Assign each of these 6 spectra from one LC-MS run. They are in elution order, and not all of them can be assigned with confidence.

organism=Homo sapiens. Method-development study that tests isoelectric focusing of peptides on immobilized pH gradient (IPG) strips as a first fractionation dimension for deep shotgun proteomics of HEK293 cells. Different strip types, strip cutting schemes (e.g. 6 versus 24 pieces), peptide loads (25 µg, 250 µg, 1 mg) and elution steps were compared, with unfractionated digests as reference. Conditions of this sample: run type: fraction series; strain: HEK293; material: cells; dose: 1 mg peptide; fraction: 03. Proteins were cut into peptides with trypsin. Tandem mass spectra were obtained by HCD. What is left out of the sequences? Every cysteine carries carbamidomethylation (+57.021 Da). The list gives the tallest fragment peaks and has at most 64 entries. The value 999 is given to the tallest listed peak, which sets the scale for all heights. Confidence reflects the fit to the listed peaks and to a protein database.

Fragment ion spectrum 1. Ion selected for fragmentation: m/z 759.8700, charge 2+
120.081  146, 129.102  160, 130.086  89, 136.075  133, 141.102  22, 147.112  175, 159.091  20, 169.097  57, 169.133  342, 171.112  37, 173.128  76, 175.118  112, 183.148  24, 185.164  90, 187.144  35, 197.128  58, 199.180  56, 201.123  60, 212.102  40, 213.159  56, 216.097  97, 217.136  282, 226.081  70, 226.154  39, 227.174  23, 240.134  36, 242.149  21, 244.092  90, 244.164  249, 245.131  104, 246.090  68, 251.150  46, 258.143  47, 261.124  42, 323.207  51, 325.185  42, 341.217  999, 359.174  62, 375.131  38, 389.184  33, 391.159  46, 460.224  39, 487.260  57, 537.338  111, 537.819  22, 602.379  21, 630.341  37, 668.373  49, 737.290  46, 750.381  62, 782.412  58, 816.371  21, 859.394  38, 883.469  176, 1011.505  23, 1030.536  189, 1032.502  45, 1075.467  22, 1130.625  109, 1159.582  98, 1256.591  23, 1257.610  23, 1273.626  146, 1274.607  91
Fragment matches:
147.112  y_1 +K
244.164  y_2 +P
341.217  y_3 +P
537.338  y_5 +PV
668.373  y_6 +M
883.469  y_8 +TN
1030.536  y_9 +F
1159.582  y_10 +E
1274.607  y_11 +N[+0.9840]
245.131  b_2 +LM
129.102  y_1-H2O
130.086  y_1-NH3
226.154  y_2-H2O
323.207  y_3-H2O
1256.591  y_11-H2O
217.136  a_2
169.133  int PV-CO
197.128  int PV
216.097  int TN
246.090  int NM
120.081  Imm-F
Likeliest peptide: LMN[+0.9840]EFTNMPVPPK (toss-up, 55%); or LMNEFTNMPVPPK as its M+1 isotope (toss-up, 45%)
Protein match: Ubiquitin carboxyl-terminal hydrolase 10 (USP10, Q14694); Measured neutral mass: 1517.725 Da

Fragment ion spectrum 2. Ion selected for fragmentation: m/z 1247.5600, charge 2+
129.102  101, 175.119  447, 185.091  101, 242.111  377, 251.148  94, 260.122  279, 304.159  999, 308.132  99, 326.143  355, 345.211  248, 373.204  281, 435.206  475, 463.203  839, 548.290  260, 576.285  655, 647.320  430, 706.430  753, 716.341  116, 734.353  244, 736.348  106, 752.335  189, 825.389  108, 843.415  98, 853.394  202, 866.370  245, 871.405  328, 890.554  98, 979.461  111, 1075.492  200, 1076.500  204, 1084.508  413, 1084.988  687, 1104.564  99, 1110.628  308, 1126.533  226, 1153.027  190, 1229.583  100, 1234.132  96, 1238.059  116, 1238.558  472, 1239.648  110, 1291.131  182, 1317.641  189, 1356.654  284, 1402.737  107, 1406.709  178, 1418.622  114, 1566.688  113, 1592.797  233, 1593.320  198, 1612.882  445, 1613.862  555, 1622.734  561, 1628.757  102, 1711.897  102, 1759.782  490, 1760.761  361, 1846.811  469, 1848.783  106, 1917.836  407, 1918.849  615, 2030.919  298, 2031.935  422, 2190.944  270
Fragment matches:
175.119  y_1 +R
304.159  y_2 +E
752.335  y_5 +WFD
866.370  y_6 +N
979.461  y_7 +L
1126.533  y_8 +F
1418.622  y_10 +YE
1622.734  y_12 +GF
1759.782  y_13 +H
1846.811  y_14 +S
1917.836  y_15 +A
2030.919  y_16 +L
1084.508  y_17++ +H
1153.027  y_18++ +H
326.143  b_3 +STH
463.203  b_4 +H
576.285  b_5 +L
647.320  b_6 +A
734.353  b_7 +S
871.405  b_8 +H
1075.492  b_10 +GF
1238.558  b_11 +Y
308.132  b_3-H2O
716.341  b_7-H2O
853.394  b_8-H2O
435.206  a_4
548.290  a_5
843.415  a_8
1238.059  precursor-H2O++
251.148  int HL
1076.500  b_10 iso1
1918.849  y_15 iso1
2031.935  y_16 iso1
Likeliest peptide: STHHLASHGFYEFLNWFDER as its M+1 isotope (very likely, 90%)
PTMs: none; Backbone bonds with an ion: 15 of 19; Protein match: Dolichyl-diphosphooligosaccharide--protein glycosyltransferase subunit STT3B (STT3B, Q8TCJ2); Measured neutral mass: 2493.105 Da (M+1 peak)

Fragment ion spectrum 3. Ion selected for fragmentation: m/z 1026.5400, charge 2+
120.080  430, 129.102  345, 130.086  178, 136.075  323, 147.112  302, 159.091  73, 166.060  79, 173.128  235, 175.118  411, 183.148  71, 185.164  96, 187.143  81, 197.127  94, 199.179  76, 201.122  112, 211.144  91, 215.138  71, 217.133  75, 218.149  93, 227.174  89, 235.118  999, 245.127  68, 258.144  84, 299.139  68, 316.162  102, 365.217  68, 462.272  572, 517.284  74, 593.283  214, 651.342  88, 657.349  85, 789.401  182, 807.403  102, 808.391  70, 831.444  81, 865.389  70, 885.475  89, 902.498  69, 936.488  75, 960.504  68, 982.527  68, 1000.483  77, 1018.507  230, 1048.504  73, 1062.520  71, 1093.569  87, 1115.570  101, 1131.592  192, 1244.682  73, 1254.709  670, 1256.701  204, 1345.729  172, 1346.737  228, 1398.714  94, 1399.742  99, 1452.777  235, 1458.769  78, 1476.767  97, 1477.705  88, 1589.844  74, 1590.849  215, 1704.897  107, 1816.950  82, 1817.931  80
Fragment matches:
147.112  y_1 +K
218.149  y_2 +A
365.217  y_3 +F
462.272  y_4 +P
1018.507  y_9
1131.592  y_10 +L
1244.682  y_11 +I
1345.729  y_12 +T
235.118  b_2 +PH
593.283  b_5 +INM
807.403  b_7 +LT
1589.844  b_14
129.102  y_1-H2O
130.086  y_1-NH3
201.122  y_2-NH3
789.401  b_7-H2O
902.498  b_8-H2O
183.148  int LP-CO
187.143  int LT-CO
197.127  int LT-H2O
199.179  int IL-CO
211.144  int LP
215.138  int LT
217.133  int PF-CO
227.174  int IL
245.127  int PF
316.162  int PFA
120.080  Imm-F
1346.737  y_12 iso1
1590.849  b_14 iso1
Likeliest peptide: PHINMLTILAEENLPFAK as its M+1 isotope (very likely, 85%)
PTMs: none; Backbone bonds with an ion: 10 of 17; Protein match: Pre-mRNA cleavage complex 2 protein Pcf11 (PCF11, O94913); Measured neutral mass: 2051.065 Da (M+1 peak)

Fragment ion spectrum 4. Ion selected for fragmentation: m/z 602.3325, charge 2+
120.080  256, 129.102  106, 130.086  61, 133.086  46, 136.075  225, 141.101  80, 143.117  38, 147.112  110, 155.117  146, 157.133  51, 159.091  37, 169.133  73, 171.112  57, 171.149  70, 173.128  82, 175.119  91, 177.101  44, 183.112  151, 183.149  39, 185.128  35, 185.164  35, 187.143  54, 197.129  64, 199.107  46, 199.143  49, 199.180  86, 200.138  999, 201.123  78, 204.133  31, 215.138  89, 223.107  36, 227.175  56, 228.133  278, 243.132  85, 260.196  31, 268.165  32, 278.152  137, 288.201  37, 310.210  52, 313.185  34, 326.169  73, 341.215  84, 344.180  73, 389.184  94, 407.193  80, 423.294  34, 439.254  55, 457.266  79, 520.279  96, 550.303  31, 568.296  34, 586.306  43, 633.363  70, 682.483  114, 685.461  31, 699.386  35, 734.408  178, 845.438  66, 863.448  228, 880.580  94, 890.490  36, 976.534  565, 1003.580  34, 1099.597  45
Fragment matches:
147.112  y_1 +K
278.152  y_2 +M
407.193  y_3 +Q[+0.9840]
520.279  y_4 +L
633.363  y_5 +L
734.408  y_6 +T
863.448  y_7 +E
976.534  y_8 +L
228.133  b_2 +NI
341.215  b_3 +L
129.102  y_1-H2O
130.086  y_1-NH3
389.184  y_3-H2O
845.438  y_7-H2O
200.138  a_2
187.143  int TL-CO
197.129  int TL-H2O
199.180  int IL-CO
215.138  int TL
227.175  int IL
243.132  int LE
326.169  int LET-H2O
344.180  int LET
457.266  int ILET
Likeliest peptide: NILETLLQ[+0.9840]MK (near certain, 99%)
PTMs: deamidation on Q8; Backbone bonds with an ion: 8 of 9; Protein match: Small ribosomal subunit protein mS35 (MRPS35, P82673); Measured neutral mass: 1202.650 Da

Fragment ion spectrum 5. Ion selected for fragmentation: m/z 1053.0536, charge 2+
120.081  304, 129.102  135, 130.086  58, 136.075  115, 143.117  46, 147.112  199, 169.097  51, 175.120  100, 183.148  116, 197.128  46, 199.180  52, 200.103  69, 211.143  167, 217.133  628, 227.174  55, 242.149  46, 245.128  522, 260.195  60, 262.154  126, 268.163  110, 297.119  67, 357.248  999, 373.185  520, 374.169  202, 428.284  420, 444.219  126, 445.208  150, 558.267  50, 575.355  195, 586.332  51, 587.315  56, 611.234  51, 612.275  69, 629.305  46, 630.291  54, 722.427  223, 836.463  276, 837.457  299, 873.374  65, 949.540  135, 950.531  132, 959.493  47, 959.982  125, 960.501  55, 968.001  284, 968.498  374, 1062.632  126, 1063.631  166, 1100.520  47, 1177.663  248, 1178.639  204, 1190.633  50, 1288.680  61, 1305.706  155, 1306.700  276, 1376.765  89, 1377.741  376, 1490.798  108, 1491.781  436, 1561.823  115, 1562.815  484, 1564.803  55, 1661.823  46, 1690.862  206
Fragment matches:
147.112  y_1 +K
260.195  y_2 +L
357.248  y_3 +P
428.284  y_4 +A
575.355  y_5 +F
722.427  y_6 +F
836.463  y_7 +N
949.540  y_8 +I
1062.632  y_9 +I
1177.663  y_10 +D
1306.700  y_11 +Q[+0.9840]
1377.741  y_12 +A
1491.781  y_13 +N
1562.815  y_14 +A
1690.862  y_15 +Q
968.001  y_17++ +PF
268.163  b_3 +GLP
129.102  y_1-H2O
130.086  y_1-NH3
1288.680  y_11-H2O
959.493  y_17-NH3++
143.117  a_2
169.097  int AP
183.148  int LP-CO
199.180  int II-CO
200.103  int QA
211.143  int LP
217.133  int PF-CO
227.174  int II
245.128  int PF
373.185  int PFQ
444.219  int PFQA
558.267  int PFQAN
629.305  int PFQANA
120.081  Imm-F
968.498  y_17++ iso1
1063.631  y_9 iso1
Likeliest peptide: GLPFQANAQ[+0.9840]DIINFFAPLK (likely, 75%); or GLPFQANAQDIIN[+0.9840]FFAPLK (long shot, 15%); or GLPFQAN[+0.9840]AQDIINFFAPLK (long shot, 10%)
Protein match: G-rich sequence factor 1 (GRSF1, Q12849); Measured neutral mass: 2104.093 Da

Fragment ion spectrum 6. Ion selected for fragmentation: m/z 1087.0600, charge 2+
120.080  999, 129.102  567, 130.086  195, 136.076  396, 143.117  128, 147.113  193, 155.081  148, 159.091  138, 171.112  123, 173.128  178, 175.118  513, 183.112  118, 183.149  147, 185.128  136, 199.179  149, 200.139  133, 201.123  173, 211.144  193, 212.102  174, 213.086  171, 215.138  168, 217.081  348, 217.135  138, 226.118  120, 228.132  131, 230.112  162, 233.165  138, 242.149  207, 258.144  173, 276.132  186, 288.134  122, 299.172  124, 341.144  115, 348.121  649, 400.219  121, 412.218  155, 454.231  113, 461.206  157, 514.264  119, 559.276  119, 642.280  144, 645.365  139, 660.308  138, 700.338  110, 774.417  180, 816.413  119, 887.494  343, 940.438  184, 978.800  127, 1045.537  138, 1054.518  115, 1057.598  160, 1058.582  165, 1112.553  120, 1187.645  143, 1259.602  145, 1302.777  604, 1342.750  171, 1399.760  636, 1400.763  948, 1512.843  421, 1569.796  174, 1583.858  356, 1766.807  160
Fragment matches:
147.113  y_1 +K
645.365  y_5
774.417  y_6 +E
887.494  y_7 +L
1057.598  y_9 +GI
1342.750  y_12 +GVE
1399.760  y_13 +G
1512.843  y_14 +L
1583.858  y_15 +A
217.081  b_2 +TD
348.121  b_3 +M
461.206  b_4 +I
660.308  b_6 +QA
129.102  y_1-H2O
130.086  y_1-NH3
642.280  b_6-H2O
228.132  int LGG
242.149  int ALG
299.172  int ALGG
120.080  Imm-F
1400.763  y_13 iso1
Likeliest peptide: TDMIQALGGVEGILEHTLFK as its M+1 isotope (very likely, 85%); or TDMIQ[+0.9840]ALGGVEGILEHTLFK (long shot, 5%)
PTMs: none; Backbone bonds with an ion: 12 of 19; Protein match: Pre-mRNA-processing-splicing factor 8 (PRPF8, Q6P2Q9); Measured neutral mass: 2172.105 Da (M+1 peak)